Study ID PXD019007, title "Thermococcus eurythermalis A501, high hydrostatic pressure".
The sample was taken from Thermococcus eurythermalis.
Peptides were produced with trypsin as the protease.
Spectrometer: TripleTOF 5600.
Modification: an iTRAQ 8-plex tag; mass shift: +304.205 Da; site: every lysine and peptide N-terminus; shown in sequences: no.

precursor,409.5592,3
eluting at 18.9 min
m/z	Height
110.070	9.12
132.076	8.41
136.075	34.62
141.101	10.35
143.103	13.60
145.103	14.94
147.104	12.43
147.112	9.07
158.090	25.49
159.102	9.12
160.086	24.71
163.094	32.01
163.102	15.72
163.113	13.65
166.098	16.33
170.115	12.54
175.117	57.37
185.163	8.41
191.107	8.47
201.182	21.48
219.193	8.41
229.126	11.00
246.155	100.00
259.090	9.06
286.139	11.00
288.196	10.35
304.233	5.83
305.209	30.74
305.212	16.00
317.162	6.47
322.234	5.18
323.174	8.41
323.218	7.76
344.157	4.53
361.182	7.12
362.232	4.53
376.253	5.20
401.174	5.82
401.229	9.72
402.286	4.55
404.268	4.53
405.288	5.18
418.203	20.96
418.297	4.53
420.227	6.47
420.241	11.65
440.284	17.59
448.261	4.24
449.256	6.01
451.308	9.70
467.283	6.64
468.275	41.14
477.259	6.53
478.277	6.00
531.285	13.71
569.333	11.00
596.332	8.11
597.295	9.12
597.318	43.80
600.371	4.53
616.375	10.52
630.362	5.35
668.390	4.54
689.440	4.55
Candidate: YEVIGDAR - confident
Chemical formula: C47[13C]7H87N14[15N]O17
Theoretical neutral mass: 1225.6610 Da
Precursor error: -4.2 ppm
Bond coverage: 7 of 7
Protein match: Ornithine aminotransferase (TEU_02055, A0A097QRX2)
Residues: 363-370
Protein's organism: Thermococcus eurythermalis
Measured neutral mass: 1225.656 Da
Order not shown by the fragments: none
Ions assigned: 136.075 immonium Y | 158.090 y(1)-NH3+ | 175.117 y(1)+ | 229.126 y(2)-NH3+ | 246.155 y(2)+ | 286.139 internal IGD | 305.212 whole tag | 344.157 y(3)-NH3+ | 361.182 y(3)+ | 401.174 y(4)-NH3+ | 418.203 y(4)+ | 440.284 a(1)+ | 468.275 b(1)+ | 531.285 y(5)+ | 597.318 b(2)+ | 630.362 y(6)+ | 668.390 a(3)+